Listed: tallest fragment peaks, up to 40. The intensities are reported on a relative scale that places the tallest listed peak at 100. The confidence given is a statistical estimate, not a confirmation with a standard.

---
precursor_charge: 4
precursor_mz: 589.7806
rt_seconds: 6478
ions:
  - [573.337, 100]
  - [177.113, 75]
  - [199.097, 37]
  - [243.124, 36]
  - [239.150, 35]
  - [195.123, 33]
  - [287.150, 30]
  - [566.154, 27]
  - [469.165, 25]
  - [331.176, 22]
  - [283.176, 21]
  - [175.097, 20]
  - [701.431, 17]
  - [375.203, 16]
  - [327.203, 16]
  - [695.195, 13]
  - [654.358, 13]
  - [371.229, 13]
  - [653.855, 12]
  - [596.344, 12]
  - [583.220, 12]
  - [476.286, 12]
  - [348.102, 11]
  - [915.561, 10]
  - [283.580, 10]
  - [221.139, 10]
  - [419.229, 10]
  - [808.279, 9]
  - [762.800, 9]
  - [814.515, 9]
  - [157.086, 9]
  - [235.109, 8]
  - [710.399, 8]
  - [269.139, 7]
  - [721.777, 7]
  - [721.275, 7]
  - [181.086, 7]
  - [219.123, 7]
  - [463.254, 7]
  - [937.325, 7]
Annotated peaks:
ion	m/z
y4+	476.286
y5+	573.337
y6+	701.431
y7+	814.515
y8+	915.561
y10++	596.344
y11++	653.855
y12++	710.399
b5+	566.154
b6+	695.195
b7+	808.279
b8+	937.325
y11++ isotope	654.358
Top candidate: NSNPDEIEIDFETLKPSTLR, carrying a calcium ion in place of two protons (+37.947 Da) at an undetermined site
How sure: 90%
Protein: Bromodomain-containing protein 4 (BRD4, O60885); Protein positions: 646-665; Taxon: Homo sapiens

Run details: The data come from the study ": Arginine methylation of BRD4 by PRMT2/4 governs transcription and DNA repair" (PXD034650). Sample origin: Homo sapiens. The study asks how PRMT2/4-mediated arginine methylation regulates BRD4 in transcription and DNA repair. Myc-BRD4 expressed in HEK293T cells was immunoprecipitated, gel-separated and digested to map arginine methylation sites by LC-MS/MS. Experimental condition: strain: HEK293T; material: Myc-BRD4 immunoprecipitate gel band; genotype: overexpression of Myc-BRD4. The digestion used trypsin. Mass spectrometer: Orbitrap Fusion Lumos. Fragmentation method: HCD.